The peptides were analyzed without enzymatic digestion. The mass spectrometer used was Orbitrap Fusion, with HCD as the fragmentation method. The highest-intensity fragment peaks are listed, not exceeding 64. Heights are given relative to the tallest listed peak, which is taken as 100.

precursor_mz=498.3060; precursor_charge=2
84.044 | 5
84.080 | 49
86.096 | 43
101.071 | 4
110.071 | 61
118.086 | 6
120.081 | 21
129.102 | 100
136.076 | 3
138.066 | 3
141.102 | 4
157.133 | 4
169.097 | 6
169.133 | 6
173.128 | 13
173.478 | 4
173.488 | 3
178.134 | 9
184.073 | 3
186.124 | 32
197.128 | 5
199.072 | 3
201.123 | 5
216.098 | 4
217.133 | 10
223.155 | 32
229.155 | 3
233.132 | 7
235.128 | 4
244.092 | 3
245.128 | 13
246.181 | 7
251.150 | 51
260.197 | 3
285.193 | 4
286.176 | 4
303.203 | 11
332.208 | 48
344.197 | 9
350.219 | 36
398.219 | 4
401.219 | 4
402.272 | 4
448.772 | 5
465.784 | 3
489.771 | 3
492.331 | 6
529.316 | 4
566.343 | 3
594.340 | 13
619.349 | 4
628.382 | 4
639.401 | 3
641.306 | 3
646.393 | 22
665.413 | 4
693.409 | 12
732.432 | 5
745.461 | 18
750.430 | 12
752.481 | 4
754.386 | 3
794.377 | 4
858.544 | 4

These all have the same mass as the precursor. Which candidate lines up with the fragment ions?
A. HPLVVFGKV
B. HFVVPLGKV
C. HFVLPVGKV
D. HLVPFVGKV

D, HLVPFVGKV. Matched ions (b and y): 6 for A, 6 for B, 8 for C and 12 for D.

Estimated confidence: 99%
What each peak is:
y1: 118.086
y2: 246.181
y3: 303.203
y4: 402.272
y6: 646.393
y7: 745.461
y8: 858.544
b2: 251.150
b3: 350.219
b5: 594.340
b6: 693.409
b7: 750.430
y2-NH3: 229.155
y3-H2O: 285.193
y3-NH3: 286.176
b3-H2O: 332.208
a2: 223.155
a5: 566.343
a6: 665.413
internal VP-CO: 169.133
internal GK: 186.124
internal VP: 197.128
internal PF-CO: 217.133
internal PF: 245.128
internal VPF: 344.197
internal PFVG: 401.219
internal PFVGK: 529.316
imm K-NH3: 84.080
imm L/I: 86.096
imm H: 110.071
imm F: 120.081